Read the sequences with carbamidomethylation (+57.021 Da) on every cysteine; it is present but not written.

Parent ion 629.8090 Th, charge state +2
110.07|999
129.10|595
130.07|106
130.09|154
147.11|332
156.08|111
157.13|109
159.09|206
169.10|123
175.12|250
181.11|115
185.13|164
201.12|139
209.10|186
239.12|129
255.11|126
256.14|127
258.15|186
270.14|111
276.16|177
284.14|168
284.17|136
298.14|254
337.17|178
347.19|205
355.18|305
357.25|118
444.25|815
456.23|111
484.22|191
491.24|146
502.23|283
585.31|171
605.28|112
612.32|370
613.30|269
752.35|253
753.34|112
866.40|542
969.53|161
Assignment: LAAHNFNGAMGR - 99%
Chemical formula: C53H83N19O15S
Theoretical neutral mass: 1257.6037 Da
Order taken from the database: L1-A2, G8-G11
Fragment matches: 175.12 (y1), 491.24 (y5), 605.28 (y6), 752.35 (y7), 866.40 (y8), 502.23 (y9++), 185.13 (b2), 157.13 (a2), 110.07 (imm. H)

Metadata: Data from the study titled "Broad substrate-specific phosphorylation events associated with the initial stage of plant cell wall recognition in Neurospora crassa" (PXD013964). Sample: Neurospora crassa. Proteolytic enzyme: trypsin. Tandem mass spectra were obtained on Q Exactive.